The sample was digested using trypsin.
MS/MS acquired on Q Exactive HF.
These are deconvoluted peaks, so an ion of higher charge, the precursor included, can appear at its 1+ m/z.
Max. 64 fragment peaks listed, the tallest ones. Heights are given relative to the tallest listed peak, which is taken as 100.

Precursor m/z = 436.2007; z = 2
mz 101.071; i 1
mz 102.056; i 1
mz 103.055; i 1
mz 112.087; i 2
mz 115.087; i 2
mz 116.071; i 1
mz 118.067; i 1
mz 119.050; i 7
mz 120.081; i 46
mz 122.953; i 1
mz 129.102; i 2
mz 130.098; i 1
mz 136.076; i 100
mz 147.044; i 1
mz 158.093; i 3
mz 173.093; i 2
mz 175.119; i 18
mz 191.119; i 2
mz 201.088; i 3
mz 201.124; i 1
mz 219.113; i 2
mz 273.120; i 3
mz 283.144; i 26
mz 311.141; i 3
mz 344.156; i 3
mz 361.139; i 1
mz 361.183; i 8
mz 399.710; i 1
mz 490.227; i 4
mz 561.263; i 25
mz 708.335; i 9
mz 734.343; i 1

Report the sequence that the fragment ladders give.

Precursor m/z 436.2007 at 2+ works out to 870.387 Da neutral mass.

We read the y series from the C-terminus, starting from water plus a proton (19.018):
y1 175.119: +156.101 = R
y? 361.183: +186.064 = possibly W, or A + D, or E + G
y? 490.227: +129.044 = E
y? 561.263: +71.036 = A
y? 708.335: +147.072 = F
MH+ - last y ion: 163.06 = Y

Reading, N- to C-terminus: YFAE<gap 186.064>R (unresolved stretches are given as masses).

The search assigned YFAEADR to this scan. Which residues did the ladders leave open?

186.064 Da is AD, whose residues add up to 186.064.
The peptide's calculated mass is 870.387 Da.

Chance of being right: 0.99
Annotated peaks: 102.056 Imm-E | 112.087 Imm-R-NH3 | 120.081 Imm-F | 136.076 Imm-Y | 158.093 y1-NH3 | 173.093 internal-AE-CO | 175.119 y1 | 191.119 internal-FA-CO | 201.088 internal-AE | 219.113 internal-FA | 273.120 y2-NH3 | 283.144 a2 | 311.141 b2 | 344.156 y3-NH3 | 361.183 y3 | 490.227 y4 | 561.263 y5 | 708.335 y6